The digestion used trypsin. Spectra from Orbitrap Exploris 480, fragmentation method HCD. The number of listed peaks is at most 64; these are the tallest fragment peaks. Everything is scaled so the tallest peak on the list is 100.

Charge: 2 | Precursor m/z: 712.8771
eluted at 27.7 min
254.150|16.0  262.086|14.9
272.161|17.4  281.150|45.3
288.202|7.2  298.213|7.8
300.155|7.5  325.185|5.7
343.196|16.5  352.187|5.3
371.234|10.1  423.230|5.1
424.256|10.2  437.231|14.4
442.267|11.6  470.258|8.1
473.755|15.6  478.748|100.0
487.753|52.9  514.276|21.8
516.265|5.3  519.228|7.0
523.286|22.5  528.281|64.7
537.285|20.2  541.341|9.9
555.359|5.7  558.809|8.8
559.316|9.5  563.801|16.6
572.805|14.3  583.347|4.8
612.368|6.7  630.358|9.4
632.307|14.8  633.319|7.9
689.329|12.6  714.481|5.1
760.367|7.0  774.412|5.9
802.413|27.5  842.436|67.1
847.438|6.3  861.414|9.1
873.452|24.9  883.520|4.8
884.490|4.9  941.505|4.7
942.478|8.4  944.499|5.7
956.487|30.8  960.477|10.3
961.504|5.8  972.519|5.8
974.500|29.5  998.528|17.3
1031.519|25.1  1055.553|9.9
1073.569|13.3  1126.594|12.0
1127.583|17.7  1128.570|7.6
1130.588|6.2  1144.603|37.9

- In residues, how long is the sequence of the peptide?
  13 residues.

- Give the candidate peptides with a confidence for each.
  * TC(+57.02)KELGIATVAVY, 99%

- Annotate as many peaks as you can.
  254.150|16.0 [int ATV-H2O]  262.086|14.9 [b2]
272.161|17.4 [int ATV]  281.150|45.3 [y2]
288.202|7.2 [unassigned]  298.213|7.8 [unassigned]
300.155|7.5 [int ELG]  325.185|5.7 [unassigned]
343.196|16.5 [int GIAT]  352.187|5.3 [y3]
371.234|10.1 [unassigned]  423.230|5.1 [unassigned]
424.256|10.2 [unassigned]  437.231|14.4 [b8^2]
442.267|11.6 [unassigned]  470.258|8.1 [unassigned]
473.755|15.6 [unassigned]  478.748|100.0 [b9-H2O^2]
487.753|52.9 [b9^2]  514.276|21.8 [unassigned]
516.265|5.3 [unassigned]  519.228|7.0 [b4]
523.286|22.5 [unassigned]  528.281|64.7 [b10-H2O^2]
537.285|20.2 [b10^2]  541.341|9.9 [unassigned]
555.359|5.7 [unassigned]  558.809|8.8 [unassigned]
559.316|9.5 [unassigned]  563.801|16.6 [b11-H2O^2]
572.805|14.3 [b11^2]  583.347|4.8 [unassigned]
612.368|6.7 [unassigned]  630.358|9.4 [unassigned]
632.307|14.8 [b5]  633.319|7.9 [unassigned]
689.329|12.6 [b6]  714.481|5.1 [unassigned]
760.367|7.0 [unassigned]  774.412|5.9 [unassigned]
802.413|27.5 [b7]  842.436|67.1 [unassigned]
847.438|6.3 [unassigned]  861.414|9.1 [unassigned]
873.452|24.9 [b8]  883.520|4.8 [unassigned]
884.490|4.9 [unassigned]  941.505|4.7 [unassigned]
942.478|8.4 [unassigned]  944.499|5.7 [unassigned]
956.487|30.8 [b9-H2O]  960.477|10.3 [unassigned]
961.504|5.8 [unassigned]  972.519|5.8 [unassigned]
974.500|29.5 [b9]  998.528|17.3 [unassigned]
1031.519|25.1 [unassigned]  1055.553|9.9 [b10-H2O]
1073.569|13.3 [b10]  1126.594|12.0 [b11-H2O]
1127.583|17.7 [b11-NH3]  1128.570|7.6 [unassigned]
1130.588|6.2 [unassigned]  1144.603|37.9 [b11]

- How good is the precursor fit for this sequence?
  From the calculated m/z, 712.8763, an error of +1.1 ppm follows.